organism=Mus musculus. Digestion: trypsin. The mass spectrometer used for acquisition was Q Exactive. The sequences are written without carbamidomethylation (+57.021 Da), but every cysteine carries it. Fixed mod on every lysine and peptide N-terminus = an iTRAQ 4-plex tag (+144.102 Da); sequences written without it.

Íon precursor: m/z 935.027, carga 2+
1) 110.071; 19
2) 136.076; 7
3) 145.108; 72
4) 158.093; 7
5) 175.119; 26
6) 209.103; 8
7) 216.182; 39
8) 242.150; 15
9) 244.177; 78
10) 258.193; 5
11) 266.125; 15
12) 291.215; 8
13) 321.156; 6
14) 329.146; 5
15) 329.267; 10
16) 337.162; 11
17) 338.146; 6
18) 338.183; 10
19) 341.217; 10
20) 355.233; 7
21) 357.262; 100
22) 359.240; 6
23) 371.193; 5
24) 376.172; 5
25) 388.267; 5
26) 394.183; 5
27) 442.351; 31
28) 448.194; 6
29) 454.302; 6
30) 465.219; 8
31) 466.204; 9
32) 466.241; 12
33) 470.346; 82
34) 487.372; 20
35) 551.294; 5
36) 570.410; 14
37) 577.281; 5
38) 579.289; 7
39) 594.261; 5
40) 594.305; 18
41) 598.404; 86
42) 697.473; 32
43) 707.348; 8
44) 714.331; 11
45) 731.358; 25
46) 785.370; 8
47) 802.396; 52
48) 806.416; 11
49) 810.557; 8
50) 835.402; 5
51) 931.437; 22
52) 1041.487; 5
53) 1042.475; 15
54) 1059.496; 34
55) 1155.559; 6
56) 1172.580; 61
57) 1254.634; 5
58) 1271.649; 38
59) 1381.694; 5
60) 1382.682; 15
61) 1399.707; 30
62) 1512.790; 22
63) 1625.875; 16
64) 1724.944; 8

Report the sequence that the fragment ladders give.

A precursor at m/z 935.027 with charge 2+ means a neutral mass of 1868.039 Da.

y series read C-terminus first; origin at water plus a proton (19.018):
y1 175.119: +156.101 = R
y2 338.183: +163.064 = Y
y3 466.241: +128.058 = Q
y4 594.305: +128.064 = Q
y5 731.358: +137.053 = H
y6 802.396: +71.038 = A
y7 931.437: +129.041 = E
y8 1059.496: +128.059 = Q
y9 1172.580: +113.084 = L/I
y10 1271.649: +99.069 = V
y11 1399.707: +128.058 = Q
y12 1512.790: +113.083 = L/I
y13 1625.875: +113.085 = L/I
Step from the final y ion to the whole peptide (MH+): 243.17 = V with the terminal +144.10

The b ladder begins at 1.007 (a proton) and is read from the N-terminus:
b1 244.177: +243.170 = V with the terminal +144.10
b2 357.262: +113.085 = L/I
b3 470.346: +113.084 = L/I
b4 598.404: +128.058 = Q
b5 697.473: +99.069 = V
b6 810.557: +113.084 = L/I

VLLQVLQEAHQQYR, calculated mass 1868.039 Da, is the peptide that was matched. The mass differences alone cannot distinguish L from I.

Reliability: 99%
Annotation: 175.119 y1, 338.183 y2, 466.241 y3, 594.305 y4, 731.358 y5, 802.396 y6, 931.437 y7, 1059.496 y8, 1172.580 y9, 1271.649 y10, 1399.707 y11, 1512.790 y12, 1625.875 y13, 244.177 b1, 357.262 b2, 470.346 b3, 598.404 b4, 697.473 b5, 810.557 b6, 158.093 y1-NH3, 321.156 y2-NH3, 714.331 y5-NH3, 785.370 y6-NH3, 1041.487 y8-H2O, 1042.475 y8-NH3, 1155.559 y9-NH3, 1254.634 y10-NH3, 1381.694 y11-H2O, 1382.682 y11-NH3, 216.182 a1, 329.267 a2, 442.351 a3, 570.410 a4, 209.103 AH internal, 242.150 LQ internal, 266.125 HQ internal, 329.146 QEA internal, 337.162 AHQ internal, 338.146 EAH internal, 341.217 LQV internal, 355.233 LLQ internal, 371.193 LQE internal, 394.183 HQQ internal, 454.302 LLQV internal, 465.219 AHQQ internal, 466.204 QEAH internal, 110.071 immonium H, 136.076 immonium Y, 145.108 whole tag